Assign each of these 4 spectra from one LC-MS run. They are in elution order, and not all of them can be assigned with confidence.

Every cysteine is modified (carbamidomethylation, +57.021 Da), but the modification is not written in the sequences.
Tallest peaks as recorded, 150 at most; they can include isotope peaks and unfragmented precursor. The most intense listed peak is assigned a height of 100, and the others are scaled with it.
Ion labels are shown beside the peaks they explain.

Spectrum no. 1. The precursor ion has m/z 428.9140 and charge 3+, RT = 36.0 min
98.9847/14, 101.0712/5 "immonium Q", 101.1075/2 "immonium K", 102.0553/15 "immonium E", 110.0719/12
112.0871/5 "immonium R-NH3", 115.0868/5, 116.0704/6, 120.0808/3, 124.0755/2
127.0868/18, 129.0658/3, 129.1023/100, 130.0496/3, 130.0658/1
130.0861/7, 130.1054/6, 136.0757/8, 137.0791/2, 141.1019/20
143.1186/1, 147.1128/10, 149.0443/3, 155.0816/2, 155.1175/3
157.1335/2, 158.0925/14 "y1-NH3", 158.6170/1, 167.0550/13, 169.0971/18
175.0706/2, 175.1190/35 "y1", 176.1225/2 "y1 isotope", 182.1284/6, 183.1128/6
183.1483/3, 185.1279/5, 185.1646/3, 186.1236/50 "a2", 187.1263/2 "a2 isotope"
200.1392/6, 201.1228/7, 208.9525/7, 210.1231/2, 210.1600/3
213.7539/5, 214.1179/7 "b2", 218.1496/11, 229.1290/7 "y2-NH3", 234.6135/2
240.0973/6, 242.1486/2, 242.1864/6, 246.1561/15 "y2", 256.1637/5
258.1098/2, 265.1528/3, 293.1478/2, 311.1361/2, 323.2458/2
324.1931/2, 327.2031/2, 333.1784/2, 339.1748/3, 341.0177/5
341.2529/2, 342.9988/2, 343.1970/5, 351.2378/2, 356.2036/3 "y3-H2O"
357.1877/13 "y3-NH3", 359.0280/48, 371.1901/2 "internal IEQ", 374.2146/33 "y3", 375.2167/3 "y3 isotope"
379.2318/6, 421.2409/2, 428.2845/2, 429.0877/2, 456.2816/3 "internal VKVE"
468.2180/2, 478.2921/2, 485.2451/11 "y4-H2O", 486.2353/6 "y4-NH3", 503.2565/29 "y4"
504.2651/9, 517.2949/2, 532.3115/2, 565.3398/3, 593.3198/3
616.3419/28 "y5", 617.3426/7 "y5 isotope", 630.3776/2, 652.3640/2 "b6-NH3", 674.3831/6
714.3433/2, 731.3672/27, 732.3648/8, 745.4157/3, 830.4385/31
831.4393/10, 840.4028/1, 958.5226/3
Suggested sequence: NVVKVEIEQAR
Reliability: 0.95
Intensity explained: 35%; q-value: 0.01; Measured neutral mass: 1283.720 Da

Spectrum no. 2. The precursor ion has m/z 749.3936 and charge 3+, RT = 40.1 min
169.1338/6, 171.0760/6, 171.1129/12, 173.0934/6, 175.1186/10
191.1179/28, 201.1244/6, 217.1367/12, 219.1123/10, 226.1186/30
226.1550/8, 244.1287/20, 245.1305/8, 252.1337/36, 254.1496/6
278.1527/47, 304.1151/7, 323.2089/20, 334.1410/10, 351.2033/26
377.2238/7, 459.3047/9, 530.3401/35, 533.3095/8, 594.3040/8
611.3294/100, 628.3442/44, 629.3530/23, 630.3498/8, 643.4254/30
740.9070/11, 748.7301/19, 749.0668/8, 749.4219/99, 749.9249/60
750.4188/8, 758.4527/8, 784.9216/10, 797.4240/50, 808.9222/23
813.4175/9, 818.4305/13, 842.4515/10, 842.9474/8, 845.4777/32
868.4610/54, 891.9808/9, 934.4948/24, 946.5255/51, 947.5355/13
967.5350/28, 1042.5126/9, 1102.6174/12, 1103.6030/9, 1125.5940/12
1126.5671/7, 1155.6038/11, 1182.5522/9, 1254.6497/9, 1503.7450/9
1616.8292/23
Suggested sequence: no confident match
Measured neutral mass: 2245.159 Da

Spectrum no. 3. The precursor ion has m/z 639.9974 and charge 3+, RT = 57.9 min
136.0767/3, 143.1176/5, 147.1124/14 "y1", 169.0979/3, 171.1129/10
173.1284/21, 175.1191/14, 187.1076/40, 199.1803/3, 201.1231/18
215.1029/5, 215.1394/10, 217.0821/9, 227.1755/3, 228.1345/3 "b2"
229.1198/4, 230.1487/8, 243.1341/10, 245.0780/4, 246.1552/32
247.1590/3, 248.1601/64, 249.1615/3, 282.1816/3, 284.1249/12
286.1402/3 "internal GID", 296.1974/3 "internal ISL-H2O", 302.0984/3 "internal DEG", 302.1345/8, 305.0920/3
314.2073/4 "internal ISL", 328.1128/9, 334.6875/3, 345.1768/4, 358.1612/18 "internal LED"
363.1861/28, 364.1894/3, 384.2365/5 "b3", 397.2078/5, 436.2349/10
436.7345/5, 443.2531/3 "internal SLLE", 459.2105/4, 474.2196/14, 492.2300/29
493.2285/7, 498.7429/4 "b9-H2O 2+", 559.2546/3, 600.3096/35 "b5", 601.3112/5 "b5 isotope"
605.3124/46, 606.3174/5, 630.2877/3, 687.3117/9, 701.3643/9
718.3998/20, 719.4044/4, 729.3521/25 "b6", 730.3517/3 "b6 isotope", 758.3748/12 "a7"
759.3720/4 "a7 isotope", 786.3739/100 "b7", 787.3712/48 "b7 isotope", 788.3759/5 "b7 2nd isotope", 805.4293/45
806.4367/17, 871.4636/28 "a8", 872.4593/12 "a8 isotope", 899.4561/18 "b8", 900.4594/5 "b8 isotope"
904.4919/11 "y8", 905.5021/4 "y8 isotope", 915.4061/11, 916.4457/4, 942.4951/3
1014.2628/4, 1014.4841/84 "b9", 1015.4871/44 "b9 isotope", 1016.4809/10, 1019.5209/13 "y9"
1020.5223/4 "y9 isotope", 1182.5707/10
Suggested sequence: VQRTDEGIDISLLEDSK
Reliability: 0.85
Runners-up: VQRTDEGIDISLLDESK, 0.10
The order of two neighbouring residues is in doubt.
Intensity explained: 45%; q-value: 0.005; Measured neutral mass: 1916.970 Da

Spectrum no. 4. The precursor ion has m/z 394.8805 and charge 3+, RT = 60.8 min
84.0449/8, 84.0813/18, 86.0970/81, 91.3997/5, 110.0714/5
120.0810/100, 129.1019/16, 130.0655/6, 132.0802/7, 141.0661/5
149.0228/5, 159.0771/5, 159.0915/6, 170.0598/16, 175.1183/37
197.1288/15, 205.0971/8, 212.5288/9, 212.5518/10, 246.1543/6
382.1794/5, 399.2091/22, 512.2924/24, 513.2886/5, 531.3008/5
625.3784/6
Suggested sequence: unassigned
Measured neutral mass: 1181.620 Da

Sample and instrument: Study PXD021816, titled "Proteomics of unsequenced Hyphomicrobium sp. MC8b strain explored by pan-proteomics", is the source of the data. Derived from Hyphomicrobium sp. MC8b. Cell pellets lysed in LDS buffer with bead beating; short SDS-PAGE, single gel band in-gel trypsin digestion; nanoLC C18 90-min gradient on Q Exactive HF, Top20 data-dependent HCD, label-free quantification. Digestion of the proteins employed trypsin. MS used: Q Exactive HF.